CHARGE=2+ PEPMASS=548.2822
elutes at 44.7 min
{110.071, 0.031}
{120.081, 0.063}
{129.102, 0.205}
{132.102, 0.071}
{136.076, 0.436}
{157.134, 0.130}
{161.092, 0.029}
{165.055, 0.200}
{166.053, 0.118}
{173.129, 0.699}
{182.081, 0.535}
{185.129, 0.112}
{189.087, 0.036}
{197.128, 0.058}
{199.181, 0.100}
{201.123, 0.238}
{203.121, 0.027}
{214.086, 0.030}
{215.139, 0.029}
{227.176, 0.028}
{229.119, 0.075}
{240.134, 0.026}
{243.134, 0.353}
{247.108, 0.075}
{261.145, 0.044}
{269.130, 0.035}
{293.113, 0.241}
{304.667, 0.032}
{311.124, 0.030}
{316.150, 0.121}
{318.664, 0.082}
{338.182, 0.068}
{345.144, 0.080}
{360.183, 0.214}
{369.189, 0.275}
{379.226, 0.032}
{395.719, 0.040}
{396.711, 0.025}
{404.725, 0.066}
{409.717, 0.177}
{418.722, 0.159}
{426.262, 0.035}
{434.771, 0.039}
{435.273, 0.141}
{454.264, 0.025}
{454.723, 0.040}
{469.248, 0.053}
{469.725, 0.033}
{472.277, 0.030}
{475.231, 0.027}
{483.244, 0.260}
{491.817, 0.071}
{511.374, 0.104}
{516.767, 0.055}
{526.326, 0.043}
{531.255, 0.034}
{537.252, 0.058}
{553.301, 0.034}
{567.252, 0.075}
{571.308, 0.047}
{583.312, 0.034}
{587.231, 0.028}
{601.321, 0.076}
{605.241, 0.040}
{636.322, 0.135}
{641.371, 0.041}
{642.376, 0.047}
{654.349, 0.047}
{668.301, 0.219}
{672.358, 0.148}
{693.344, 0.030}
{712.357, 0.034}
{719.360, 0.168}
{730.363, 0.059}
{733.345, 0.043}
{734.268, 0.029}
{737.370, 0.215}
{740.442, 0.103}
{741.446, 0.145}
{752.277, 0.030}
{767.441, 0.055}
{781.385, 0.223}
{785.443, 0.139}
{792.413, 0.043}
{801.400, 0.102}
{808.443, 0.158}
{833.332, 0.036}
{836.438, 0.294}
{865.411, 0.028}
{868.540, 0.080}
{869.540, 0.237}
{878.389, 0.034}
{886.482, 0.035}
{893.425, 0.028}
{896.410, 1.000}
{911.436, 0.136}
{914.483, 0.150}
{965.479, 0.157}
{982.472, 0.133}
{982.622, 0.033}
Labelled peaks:
  136.08 immonium Y
  157.13 a2
  182.08 y1
  185.13 b2
  293.11 y2-H2O
  311.12 y2
  472.28 KETL internal
  553.30 b5-H2O
  571.31 b5
  654.35 b6-H2O
  672.36 b6
  785.44 b7
  893.43 y7-H2O
  911.44 y7
  914.48 b8
  982.47 y8
Candidate: IAEKETLEY (prob. 99%)
Molecular formula: C49H78N10O18 | Calculated monoisotopic mass: 1094.5496 Da | Error: +0.3 ppm | Cleavages seen: 6 of 8 | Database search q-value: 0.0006 | Measured neutral mass: 1094.550 Da | Order taken from the database: E3-E5

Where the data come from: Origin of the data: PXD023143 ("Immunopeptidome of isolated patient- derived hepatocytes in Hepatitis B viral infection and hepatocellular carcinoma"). Species: Homo sapiens. Proteolytic digestion was not part of the sample preparation. The peptide ions were fragmented by HCD; the mass spectrometer was Orbitrap Fusion Lumos.